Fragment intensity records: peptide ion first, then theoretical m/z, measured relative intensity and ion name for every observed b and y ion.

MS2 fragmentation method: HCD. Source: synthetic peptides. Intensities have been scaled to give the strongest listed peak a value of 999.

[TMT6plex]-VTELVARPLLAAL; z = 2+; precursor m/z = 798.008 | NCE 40
132.102 110 y1
203.139 160 y2
274.176 30 y3
329.239 969 b1
387.260 30 y4
430.286 300 b2
499.813 310 b7++
548.340 60 b8++
559.329 749 b3
597.397 120 y6
604.882 140 b9++
661.424 210 b10++
672.413 999 b4
696.942 240 b11++
732.461 150 b12++
753.498 80 y7
771.481 789 b5
824.535 180 y8
842.518 300 b6
923.604 240 y9
998.620 30 b7
1036.688 360 y10
1165.730 210 y11
1208.756 20 b9
1266.778 689 y12
1321.840 20 b10

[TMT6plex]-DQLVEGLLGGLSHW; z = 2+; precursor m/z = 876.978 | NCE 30
342.156 659 y2
345.197 260 b1
429.188 450 y3
586.340 290 b3
599.294 200 y5
656.315 430 y6
685.408 260 b4
774.933 999 b13++
814.451 290 b5
871.472 390 b6
984.556 569 b7
1097.640 589 b8
1154.662 230 b9
1211.683 310 b10
1324.767 320 b11
1411.799 420 b12

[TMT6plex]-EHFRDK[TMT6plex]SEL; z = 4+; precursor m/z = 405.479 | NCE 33
132.102 300 y1
248.639 130 b2++
267.152 20 b4+++
305.494 130 b5+++
322.174 10 b3++
359.213 340 b1
400.224 40 b4++
420.901 30 y8+++
424.580 180 b6+++
453.591 649 b7+++
457.738 120 b5++
488.785 90 y6++
496.272 220 b2
496.605 999 b8+++
562.319 240 y7++
630.849 10 y8++
643.340 20 b3

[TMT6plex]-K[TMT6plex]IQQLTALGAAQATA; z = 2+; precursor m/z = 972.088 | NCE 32
191.103 50 y2
262.140 20 y3
390.198 40 y4
461.235 10 y5
587.428 110 b1
621.403 839 b7++
677.945 679 b8++
700.512 70 b2
702.378 10 y8
706.456 999 b9++
741.974 859 b10++
777.493 529 b11++
828.571 70 b3
841.522 350 b12++
877.040 150 b13++
927.564 40 b14++
956.629 90 b4
1069.713 110 b5
1170.761 100 b6
1241.798 130 b7
1354.882 100 b8
1411.904 50 b9
1482.941 50 b10
1553.978 40 b11